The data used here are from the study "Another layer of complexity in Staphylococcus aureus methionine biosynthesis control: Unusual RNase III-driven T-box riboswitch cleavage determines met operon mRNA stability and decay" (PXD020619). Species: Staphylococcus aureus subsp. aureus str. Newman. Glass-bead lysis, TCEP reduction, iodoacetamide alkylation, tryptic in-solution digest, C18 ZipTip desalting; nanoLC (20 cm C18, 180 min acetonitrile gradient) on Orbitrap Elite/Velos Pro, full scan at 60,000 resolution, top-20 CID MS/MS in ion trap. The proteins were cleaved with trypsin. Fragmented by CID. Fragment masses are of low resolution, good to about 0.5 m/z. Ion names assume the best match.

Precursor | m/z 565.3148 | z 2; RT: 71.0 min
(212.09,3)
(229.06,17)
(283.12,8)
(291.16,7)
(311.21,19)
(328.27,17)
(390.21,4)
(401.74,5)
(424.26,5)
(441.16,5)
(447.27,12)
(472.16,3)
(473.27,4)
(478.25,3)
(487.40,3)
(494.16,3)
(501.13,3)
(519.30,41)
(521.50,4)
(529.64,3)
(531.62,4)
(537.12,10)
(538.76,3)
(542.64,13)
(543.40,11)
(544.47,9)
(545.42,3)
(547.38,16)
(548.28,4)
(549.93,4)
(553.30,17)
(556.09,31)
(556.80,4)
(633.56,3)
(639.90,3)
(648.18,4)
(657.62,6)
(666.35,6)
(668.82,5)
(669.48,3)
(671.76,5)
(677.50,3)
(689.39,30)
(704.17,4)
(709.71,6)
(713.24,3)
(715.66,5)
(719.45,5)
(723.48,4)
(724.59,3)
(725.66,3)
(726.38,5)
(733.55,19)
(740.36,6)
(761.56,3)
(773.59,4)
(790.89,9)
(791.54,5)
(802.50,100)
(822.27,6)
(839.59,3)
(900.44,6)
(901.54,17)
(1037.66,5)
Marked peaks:
- y3 +GSK, 291.16
- y4 +V, 390.21
- y5 +G, 447.27
- y7 +EL, 689.39
- y8 +I, 802.50
- y8(2+), 401.74
- y9 +V, 901.54
- b2 +[Carbamidomethyl]-NG, 229.06
- b3 +V, 328.27
- b4 +I, 441.16
- b7 +ELG, 740.36
- b8 +V, 839.59
- b2-NH3, 212.09
- b3-NH3, 311.21
- b4-NH3, 424.26
- b5-NH3, 553.30
- b6-NH3, 666.35
- prec-H2O(2+), 556.09
Likeliest peptide: [Carbamidomethyl]-NGVIELGVGSK
Conf.: low
Alternatives: none close
Precursor neutral mass: 1128.615 Da